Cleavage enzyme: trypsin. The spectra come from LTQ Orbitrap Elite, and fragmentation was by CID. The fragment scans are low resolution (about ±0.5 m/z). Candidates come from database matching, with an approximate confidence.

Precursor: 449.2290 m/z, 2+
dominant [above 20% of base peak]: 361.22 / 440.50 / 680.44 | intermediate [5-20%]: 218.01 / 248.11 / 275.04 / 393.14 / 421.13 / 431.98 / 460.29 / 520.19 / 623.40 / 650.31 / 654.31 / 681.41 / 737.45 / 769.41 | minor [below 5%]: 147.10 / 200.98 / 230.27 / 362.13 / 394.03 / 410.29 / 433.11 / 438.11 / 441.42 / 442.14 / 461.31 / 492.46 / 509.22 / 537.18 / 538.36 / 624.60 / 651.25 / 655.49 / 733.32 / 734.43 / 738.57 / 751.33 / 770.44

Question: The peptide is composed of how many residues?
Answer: The peptide has 8 residues.

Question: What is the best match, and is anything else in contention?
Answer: C(+57.02)GGYVLTK (prob. 99%)

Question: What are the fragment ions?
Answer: y1 at 147.10, b2 at 218.01, y2 at 248.11, b3 at 275.04, y3 at 361.22, y3 M+1 at 362.13, b4 at 438.11, prec-H2O²⁺ at 440.50, y4 at 460.29, y4 M+1 at 461.31, a5 at 509.22, b5-NH3 at 520.19, b5 at 537.18, y5 at 623.40, y5 M+1 at 624.60, b6 at 650.31, b6 M+1 at 651.25, y6 at 680.44, y6 M+1 at 681.41, b7-H2O at 733.32, y7 at 737.45, y7 M+1 at 738.57, b7 at 751.33

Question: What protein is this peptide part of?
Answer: Phosphoglucosamine mutase (glmM, A0A7V9Z8Z9), residues 29 to 36.